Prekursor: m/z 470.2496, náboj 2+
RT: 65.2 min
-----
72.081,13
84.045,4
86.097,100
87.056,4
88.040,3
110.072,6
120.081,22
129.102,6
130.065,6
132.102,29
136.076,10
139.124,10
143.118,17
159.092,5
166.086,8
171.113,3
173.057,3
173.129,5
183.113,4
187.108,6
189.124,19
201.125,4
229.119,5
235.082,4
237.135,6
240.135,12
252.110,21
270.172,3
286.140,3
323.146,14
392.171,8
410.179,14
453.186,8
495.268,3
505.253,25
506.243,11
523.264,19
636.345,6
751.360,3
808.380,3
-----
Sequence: NHASIIDGI
Confidence: 99%
Next best: none close
Modifications: none; Theoretical neutral mass: 938.4821 Da; Share of listed intensity explained: 68%; Bond coverage: 7 of 8; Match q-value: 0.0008; Organism: Homo sapiens; Precursor neutral mass: 938.485 Da; Order taken from the database: N1-H2
Marked peaks:
y1: 132.102
y2: 189.124
b2: 252.110
b3: 323.146
b4: 410.179
b5: 523.264
b6: 636.345
y2-H2O: 171.113
y3-H2O: 286.140
b2-NH3: 235.082
b4-H2O: 392.171
b5-H2O: 505.253
b5-NH3: 506.243
a1: 87.056
a5: 495.268
int(DG): 173.057
int(SI-CO): 173.129
int(SI-H2O): 183.113
int(SI): 201.125
int(ID): 229.119
Imm-L/I: 86.097
Imm-D: 88.040
Imm-H: 110.072

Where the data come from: Sample source (organism): Homo sapiens. The sample: extract: MHC class I immunoprecipitated peptides. Prep note: protease digestion skipped. The peptides were measured on orbitrap.